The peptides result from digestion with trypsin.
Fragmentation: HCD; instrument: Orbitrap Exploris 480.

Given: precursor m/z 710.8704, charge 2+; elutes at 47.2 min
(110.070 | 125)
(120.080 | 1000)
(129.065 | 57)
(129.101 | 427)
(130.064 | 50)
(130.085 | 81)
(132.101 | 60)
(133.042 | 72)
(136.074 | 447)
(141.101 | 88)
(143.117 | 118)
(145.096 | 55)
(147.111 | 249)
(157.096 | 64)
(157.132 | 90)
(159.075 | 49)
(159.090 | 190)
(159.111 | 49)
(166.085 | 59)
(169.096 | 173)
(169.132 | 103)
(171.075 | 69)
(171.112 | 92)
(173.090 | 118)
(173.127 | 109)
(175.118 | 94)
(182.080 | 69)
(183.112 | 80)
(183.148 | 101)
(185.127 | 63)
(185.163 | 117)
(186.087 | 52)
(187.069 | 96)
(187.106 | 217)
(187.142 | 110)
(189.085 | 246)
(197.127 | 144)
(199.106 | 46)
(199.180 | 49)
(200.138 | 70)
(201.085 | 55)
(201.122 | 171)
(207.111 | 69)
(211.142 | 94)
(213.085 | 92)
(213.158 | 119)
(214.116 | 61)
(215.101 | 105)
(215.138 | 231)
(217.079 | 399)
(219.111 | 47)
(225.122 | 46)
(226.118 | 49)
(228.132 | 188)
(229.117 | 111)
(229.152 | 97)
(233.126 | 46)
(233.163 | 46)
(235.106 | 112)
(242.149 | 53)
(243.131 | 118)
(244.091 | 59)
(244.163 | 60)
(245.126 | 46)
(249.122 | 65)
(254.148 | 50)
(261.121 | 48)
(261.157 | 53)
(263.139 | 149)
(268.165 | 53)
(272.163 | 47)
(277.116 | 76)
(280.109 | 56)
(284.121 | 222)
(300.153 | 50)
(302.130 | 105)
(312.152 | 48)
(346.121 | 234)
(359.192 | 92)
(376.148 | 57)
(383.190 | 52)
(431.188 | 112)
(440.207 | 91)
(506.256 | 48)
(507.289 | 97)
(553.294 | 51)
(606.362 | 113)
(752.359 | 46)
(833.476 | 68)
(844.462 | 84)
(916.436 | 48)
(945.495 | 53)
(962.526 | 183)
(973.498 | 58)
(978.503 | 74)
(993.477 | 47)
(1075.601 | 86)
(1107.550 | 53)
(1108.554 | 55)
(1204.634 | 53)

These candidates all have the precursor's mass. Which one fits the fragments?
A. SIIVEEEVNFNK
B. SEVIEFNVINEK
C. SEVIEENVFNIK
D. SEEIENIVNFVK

It's D: SEEIENIVNFVK. Count the b and y ions that match: 5 for A, 4 for B, 4 for C and 9 for D.

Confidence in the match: very strong, 99%
Identified fragments: 120.080: Imm-F | 129.101: y1-H2O | 217.079: b2 | 147.111: y1 | 189.085: a2 | 346.121: b3 | 962.526: y8 | 606.362: y5 | 507.289: y4 | 229.152: y2-NH3 | 1075.601: y9 | 130.085: y1-NH3 | 833.476: y7 | 945.495: y8-NH3 | 1204.634: y10